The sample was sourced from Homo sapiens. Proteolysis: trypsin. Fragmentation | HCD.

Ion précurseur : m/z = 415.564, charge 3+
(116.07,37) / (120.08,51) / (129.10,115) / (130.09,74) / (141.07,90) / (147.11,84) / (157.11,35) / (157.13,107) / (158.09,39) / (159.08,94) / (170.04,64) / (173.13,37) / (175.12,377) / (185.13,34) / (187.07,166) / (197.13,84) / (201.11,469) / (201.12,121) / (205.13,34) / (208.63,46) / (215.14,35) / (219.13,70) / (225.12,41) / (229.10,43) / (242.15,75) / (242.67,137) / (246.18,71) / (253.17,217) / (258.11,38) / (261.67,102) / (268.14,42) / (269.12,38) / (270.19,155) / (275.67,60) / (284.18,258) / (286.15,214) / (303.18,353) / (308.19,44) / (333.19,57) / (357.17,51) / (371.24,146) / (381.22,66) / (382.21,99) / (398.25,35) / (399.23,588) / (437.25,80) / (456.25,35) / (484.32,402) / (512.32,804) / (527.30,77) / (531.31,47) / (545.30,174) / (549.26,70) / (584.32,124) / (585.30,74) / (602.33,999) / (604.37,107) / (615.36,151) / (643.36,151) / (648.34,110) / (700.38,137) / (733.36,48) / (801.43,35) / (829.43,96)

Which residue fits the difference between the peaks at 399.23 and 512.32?
Difference 113.09, in line with leucine or isoleucine (L/I) (residue mass 113.08).

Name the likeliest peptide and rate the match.
LRELMGELQR (high)

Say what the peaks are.
y1-H2O at 157.11, y1-NH3 at 158.09, int. GE-CO at 159.08, y1 at 175.12, int. GE at 187.07, y3 2+ at 208.63, int. LQ at 242.15, b2-NH3 at 253.17, b2 at 270.19, y2-NH3 at 286.15, y2 at 303.18, a3 at 371.24, b3-H2O at 381.22, b3-NH3 at 382.21, y3-H2O at 398.25, b3 at 399.23, a4 at 484.32, b4 at 512.32, y4-H2O at 527.30, y4 at 545.30, y5-H2O at 584.32, y5-NH3 at 585.30, y5 at 602.33, a5 at 615.36, b5 at 643.36, b6 at 700.38, y6 at 733.36, a7 at 801.43, b7 at 829.43